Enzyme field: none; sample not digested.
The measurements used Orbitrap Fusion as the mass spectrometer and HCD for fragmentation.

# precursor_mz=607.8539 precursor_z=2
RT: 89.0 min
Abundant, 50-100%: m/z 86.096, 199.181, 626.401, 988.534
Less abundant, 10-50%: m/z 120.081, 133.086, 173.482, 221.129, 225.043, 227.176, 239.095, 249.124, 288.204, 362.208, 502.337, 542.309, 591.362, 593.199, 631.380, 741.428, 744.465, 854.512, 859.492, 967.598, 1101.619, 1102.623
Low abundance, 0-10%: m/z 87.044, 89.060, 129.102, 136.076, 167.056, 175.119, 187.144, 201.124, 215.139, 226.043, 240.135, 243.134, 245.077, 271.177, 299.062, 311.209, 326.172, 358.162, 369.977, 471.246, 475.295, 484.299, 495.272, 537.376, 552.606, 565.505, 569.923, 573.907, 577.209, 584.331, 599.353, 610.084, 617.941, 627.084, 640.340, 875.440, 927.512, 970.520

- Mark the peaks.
  immonium L/I = 86.096, int. TL-CO = 187.144, a2 = 199.181, int. TL = 215.139, b2 = 227.176, int. LE = 243.134, int. ED = 245.077, y2-NH3 = 271.177, y2 = 288.204, int. LED = 358.162, b4 = 471.246, y4 = 502.337, b9++ = 542.309, b5 = 584.331, y5 = 631.380, y6 = 744.465, y7 = 859.492, b8 = 927.512, y8-H2O = 970.520, y8 = 988.534, y9 = 1101.619

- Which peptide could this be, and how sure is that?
  1. ILEDLETLRL: 0.99

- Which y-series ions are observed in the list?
  y2, y4, y5, y6, y7, y8 and y9.

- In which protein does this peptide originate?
  Coatomer subunit delta (ARCN1, P48444), residues 76 to 85.

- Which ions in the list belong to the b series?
  b2, b4, b5, b8 and b9.